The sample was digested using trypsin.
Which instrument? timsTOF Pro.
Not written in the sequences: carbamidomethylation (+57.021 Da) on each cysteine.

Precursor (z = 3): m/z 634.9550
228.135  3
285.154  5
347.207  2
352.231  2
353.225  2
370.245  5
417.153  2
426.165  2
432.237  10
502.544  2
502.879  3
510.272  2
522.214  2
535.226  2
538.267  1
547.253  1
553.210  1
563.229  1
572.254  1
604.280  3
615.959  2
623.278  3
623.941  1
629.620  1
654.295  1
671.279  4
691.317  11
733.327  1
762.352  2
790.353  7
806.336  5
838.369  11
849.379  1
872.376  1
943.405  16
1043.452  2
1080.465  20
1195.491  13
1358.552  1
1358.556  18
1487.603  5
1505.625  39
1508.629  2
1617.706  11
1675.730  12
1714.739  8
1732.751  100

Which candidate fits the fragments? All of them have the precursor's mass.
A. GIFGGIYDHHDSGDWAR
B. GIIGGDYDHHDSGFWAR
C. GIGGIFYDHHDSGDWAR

C, that is, GIGGIFYDHHDSGDWAR. Matched ions (b and y): 10 for A, 4 for B and 13 for C.

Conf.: 0.99
Annotation:
1732.751 → y15
1505.625 → y12
1080.465 → y9
943.405 → y8
1195.491 → y10
1675.730 → y14
838.369 → y14++
691.317 → y6
432.237 → y3
1714.739 → y15-H2O
285.154 → b4
1487.603 → y12-H2O
228.135 → b3
604.280 → y5
426.165 → internal-FYD
563.229 → internal-FYDH
1358.552 → y11